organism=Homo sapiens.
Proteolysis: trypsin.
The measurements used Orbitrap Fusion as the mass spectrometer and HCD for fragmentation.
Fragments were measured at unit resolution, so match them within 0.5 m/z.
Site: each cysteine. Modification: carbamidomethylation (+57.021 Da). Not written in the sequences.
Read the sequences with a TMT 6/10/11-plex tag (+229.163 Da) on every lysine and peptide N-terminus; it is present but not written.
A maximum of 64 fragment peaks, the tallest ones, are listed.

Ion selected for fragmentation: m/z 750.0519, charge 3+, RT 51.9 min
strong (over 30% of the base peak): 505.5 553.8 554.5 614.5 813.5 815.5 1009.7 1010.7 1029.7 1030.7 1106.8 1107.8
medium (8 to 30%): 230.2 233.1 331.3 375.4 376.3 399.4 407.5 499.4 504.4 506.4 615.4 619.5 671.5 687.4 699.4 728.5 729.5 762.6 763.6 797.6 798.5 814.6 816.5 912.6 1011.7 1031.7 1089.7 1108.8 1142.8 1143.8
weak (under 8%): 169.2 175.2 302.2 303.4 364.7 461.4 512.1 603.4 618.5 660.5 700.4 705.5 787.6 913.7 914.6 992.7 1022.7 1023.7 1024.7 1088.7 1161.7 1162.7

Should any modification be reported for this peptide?
Nope.

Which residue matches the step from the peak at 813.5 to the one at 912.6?
gap=99.1; residue=valine (V); residue mass=99.1

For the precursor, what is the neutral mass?
Using (m/z − 1.00728) × 3, the mass is 2247.134 Da.

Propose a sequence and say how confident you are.
* TPADGGSVDLPPVGHDELSR, confident

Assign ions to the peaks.
mz,ion
175.2,y1
375.4,y3
504.4,y4
619.5,y5
813.5,y7
912.6,y8
1009.7,y9
505.5,y9^2
1106.8,y10
553.8,y10^2
331.3,b1
499.4,b3
614.5,b4
671.5,b5
728.5,b6
914.6,b8
1029.7,b9
1142.8,b10
992.7,y9-NH3
1088.7,y10-H2O
797.6,b7-H2O
303.4,a1
787.6,a7
407.5,y7^2 or y11^3
815.5,b7 or b15^2
615.4,b4 isotope
729.5,b6 isotope
798.5,b7-H2O isotope
814.6,y7 isotope
913.7,y8 isotope
1010.7,y9 isotope
1030.7,b9 isotope
1107.8,y10 isotope
1143.8,b10 isotope

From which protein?
Zinc finger and BTB domain-containing protein 10 (ZBTB10, Q96DT7), residues 278 to 297.